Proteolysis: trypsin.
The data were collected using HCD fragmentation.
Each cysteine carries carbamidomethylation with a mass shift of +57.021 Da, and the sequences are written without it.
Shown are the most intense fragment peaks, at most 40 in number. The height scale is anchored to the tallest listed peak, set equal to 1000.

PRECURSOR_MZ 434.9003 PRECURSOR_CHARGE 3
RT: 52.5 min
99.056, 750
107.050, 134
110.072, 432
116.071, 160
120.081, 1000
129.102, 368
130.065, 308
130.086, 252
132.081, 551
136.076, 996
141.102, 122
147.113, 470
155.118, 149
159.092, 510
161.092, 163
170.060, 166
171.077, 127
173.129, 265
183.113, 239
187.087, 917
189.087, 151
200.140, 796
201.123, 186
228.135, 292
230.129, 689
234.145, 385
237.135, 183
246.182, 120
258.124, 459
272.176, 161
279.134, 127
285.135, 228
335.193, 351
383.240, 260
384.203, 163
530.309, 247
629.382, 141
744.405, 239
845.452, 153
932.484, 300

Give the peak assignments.
y1 (147.113), y2 (246.182), y3 (383.240), y4 (530.309), y5 (629.382), y6 (744.405), y7 (845.452), y8 (932.484), b2 (258.124), y1-18 (129.102), y1-17 (130.086), a2 (230.129), internal VFH (384.203), imm H (110.072), imm F (120.081), imm W (159.092)

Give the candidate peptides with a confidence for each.
AWISTDVFHVK
Confidence: 98%
Other candidates: none found

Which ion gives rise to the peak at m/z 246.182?
It is y2 at m/z 246.182: the last 2 residues (VK), charge 1+.